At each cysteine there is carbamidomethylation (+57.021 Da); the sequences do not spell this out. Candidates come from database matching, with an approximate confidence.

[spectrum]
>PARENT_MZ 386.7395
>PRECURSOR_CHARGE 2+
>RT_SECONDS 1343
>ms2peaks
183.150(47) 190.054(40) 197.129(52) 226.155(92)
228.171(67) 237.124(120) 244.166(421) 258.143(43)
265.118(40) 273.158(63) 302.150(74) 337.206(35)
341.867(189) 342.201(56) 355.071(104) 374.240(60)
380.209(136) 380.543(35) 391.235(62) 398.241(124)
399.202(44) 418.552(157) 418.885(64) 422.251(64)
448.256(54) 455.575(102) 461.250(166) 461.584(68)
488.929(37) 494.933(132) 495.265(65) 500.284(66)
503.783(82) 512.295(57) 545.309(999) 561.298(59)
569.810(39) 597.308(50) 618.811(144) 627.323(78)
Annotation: 545.309 (y5); 244.166 (y2); 226.155 (y2-H2O); 302.150 (internal-PGF); 228.171 (b2); 273.158 (y5++); 391.235 (y3); 448.256 (y4); 399.202 (internal-PGFP); 337.206 (y6++)
Peptide candidates:
- VKPGFPK (0.99)
PTMs: none
Molecular formula: C38H61N9O8
Theoretical neutral mass: 771.4643 Da
Precursor mass error: +0.2 ppm
Bond coverage: 5 of 6
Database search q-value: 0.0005
Organism: Homo sapiens
Neutral mass: 771.464 Da
Stretches of unproven order: P6-K7

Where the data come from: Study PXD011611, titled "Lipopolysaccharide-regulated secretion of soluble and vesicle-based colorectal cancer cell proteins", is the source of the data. Species of origin: Homo sapiens. Conditioned medium collected after 18 h ± LPS, concentrated, ultracentrifuged into EV pellet and soluble fraction; SDS-PAGE, lanes cut in 3 slices, in-gel trypsin digestion; nanoLC C18 60 min gradient, Q Exactive top-10 HCD DDA. Digestion: trypsin. Acquired on Q Exactive with HCD.